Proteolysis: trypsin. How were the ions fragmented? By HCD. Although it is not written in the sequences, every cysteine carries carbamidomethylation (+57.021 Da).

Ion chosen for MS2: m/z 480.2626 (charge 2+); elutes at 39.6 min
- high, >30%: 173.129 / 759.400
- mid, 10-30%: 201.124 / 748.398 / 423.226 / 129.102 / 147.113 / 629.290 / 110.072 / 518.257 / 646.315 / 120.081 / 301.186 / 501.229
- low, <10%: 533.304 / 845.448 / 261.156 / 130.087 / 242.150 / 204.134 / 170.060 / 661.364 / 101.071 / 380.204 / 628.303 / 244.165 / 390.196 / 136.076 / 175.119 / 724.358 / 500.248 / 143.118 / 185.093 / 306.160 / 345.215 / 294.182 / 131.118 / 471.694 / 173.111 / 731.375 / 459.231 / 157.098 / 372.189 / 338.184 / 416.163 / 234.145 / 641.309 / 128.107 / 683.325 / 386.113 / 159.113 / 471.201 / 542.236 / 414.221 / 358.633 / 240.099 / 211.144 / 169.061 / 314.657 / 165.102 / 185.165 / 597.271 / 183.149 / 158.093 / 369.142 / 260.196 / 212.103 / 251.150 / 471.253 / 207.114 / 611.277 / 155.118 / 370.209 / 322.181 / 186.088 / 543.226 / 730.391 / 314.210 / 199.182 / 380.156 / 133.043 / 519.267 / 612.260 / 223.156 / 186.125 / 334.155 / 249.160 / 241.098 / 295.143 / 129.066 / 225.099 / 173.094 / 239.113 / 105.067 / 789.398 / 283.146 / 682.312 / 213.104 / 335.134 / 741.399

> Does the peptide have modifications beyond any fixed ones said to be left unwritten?
Modifications to report: none.

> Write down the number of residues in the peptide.
The peptide is 9 residues long.

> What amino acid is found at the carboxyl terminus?
Lysine, written K.

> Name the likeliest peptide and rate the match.
SILQQEGGK (prob. 99%)

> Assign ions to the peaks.
- 173.129: a2
- 759.400: y7
- 201.124: b2
- 129.102: y1-H2O
- 147.113: y1
- 629.290: y6-NH3
- 518.257: y5
- 646.315: y6
- 501.229: y5-NH3
- 261.156: y3
- 130.087: y1-NH3
- 242.150: internal LQ
- 204.134: y2
- 101.071: immonium Q
- 380.204: y7^2+
- 628.303: y6-H2O
- 390.196: y4
- 500.248: y5-H2O
- 372.189: y4-H2O
- 314.657: y6-H2O^2+
- 471.253: precursor-H2O^2+
- 370.209: internal LQQ
- 314.210: b3
- 186.125: y2-H2O

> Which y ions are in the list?
y1, y2, y3, y4, y5, y6 and y7.

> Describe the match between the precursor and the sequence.
The calculated m/z is 480.2615, so the error is +2.4 ppm.